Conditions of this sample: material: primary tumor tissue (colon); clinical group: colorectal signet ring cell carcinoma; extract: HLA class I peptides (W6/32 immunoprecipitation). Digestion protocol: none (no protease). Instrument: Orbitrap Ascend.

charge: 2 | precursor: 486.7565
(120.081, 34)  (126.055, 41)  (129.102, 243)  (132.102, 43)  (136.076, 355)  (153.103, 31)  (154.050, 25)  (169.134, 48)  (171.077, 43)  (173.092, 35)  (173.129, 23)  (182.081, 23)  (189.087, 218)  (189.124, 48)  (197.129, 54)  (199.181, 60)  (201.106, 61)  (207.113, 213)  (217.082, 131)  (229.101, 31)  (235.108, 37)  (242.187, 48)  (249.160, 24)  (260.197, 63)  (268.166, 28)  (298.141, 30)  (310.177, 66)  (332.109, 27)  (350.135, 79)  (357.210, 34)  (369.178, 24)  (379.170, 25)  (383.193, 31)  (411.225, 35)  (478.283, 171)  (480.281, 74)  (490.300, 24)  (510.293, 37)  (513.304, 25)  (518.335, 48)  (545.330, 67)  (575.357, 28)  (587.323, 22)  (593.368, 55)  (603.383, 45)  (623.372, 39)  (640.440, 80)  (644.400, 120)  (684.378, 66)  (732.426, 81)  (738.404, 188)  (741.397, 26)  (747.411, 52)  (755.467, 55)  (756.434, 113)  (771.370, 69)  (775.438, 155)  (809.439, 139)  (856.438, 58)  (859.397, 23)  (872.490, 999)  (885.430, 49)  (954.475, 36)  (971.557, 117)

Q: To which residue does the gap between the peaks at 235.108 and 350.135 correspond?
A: Gap 115.027: aspartate (D), residue mass 115.027.

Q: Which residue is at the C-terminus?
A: Y, that is, tyrosine.

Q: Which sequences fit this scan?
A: YADLSLKY (near certain, 99%)

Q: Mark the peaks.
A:
136.076	imm. Y
182.081	y1
207.113	a2
235.108	b2
310.177	y2
350.135	b3
510.293	y4
623.372	y5
738.404	y6
809.439	y7

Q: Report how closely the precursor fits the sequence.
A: The error is +2.1 ppm relative to the theoretical m/z of 486.7555.

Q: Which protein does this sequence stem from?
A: Thioredoxin-related transmembrane protein 2 (TMX2, Q9Y320), residues 177 to 184.